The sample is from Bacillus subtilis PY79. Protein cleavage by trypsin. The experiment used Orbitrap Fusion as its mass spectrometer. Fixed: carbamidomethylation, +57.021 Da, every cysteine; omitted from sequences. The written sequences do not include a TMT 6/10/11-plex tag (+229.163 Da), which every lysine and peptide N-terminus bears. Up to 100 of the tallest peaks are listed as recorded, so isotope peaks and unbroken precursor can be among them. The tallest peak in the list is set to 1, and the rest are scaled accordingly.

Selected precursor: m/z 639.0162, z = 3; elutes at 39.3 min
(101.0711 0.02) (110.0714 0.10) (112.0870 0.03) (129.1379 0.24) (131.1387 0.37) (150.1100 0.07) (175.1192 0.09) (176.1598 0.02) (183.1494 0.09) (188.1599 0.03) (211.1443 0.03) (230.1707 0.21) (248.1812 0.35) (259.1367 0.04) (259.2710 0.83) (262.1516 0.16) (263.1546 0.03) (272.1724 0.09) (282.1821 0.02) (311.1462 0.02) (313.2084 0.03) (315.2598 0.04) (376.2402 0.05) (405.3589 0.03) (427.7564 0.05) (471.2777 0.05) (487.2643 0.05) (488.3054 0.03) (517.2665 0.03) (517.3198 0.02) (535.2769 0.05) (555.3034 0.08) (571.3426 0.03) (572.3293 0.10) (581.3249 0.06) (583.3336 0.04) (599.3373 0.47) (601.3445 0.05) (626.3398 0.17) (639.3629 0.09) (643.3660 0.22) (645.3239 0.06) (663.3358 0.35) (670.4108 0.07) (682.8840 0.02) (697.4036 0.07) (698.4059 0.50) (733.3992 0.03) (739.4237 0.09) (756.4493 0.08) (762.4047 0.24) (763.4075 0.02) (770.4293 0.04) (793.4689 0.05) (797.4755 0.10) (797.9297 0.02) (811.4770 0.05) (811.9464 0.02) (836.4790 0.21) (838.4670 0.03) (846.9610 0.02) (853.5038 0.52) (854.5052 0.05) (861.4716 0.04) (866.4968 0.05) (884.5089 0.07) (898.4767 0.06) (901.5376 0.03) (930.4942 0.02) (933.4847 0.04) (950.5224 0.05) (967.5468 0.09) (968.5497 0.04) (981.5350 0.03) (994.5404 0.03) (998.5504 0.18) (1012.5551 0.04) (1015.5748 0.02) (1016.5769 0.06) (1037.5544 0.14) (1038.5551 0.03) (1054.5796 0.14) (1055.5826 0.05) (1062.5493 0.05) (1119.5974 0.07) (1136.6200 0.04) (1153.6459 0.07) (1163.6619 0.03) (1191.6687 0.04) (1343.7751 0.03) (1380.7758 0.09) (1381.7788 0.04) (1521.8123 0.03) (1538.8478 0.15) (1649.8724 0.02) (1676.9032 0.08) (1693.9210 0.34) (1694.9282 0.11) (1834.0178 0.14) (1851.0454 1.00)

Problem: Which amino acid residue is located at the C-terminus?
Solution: That is arginine (R).

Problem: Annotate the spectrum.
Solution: y1 +R = 175.1192 | y2 +P = 272.1724 | y5 +GSR = 572.3293 | y6 +A = 643.3660 | y7 +L = 756.4493 | y8 +P = 853.5038 | y9 +N = 967.5468 | y10 +S = 1054.5796 | y11 +V = 1153.6459 | y13 +QV = 1380.7758 | y15 +GT = 1538.8478 | b3 +M[+15.9949]GT = 535.2769 | b4 +Q = 663.3358 | b5 +V = 762.4047 | b6 +V = 861.4716 | b8 +SN = 1062.5493 | y5-17 = 555.3034 | y6-17 = 626.3398 | y7-17 = 739.4237 | y8-17 = 836.4790 | y9-17 = 950.5224 | y10-17 = 1037.5544 | y11-17 = 1136.6200 | y15-17 = 1521.8123 | b3-64 = 471.2777 | b3-18 = 517.2665 | b4-64 = 599.3373 | b4-18 = 645.3239 | b5-64 = 698.4059 | b6-64 = 797.4755 | b7-64 = 884.5089 | b7-18 = 930.4942 | b8-64 = 998.5504 | int PLA = 282.1821 | imm Q = 101.0711 | imm R-17 = 112.0870 | whole tag = 230.1707 | reporter = 129.1379 | reporter = 131.1387 | b5 13C = 763.4075 | y8 13C = 854.5052 | y9 13C = 968.5497 | y10-17 13C = 1038.5551 | y10 13C = 1055.5826 | y13 13C = 1381.7788

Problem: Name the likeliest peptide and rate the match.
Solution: M[+15.9949]GTQVVSNPLAGSRPR
ID confidence: confident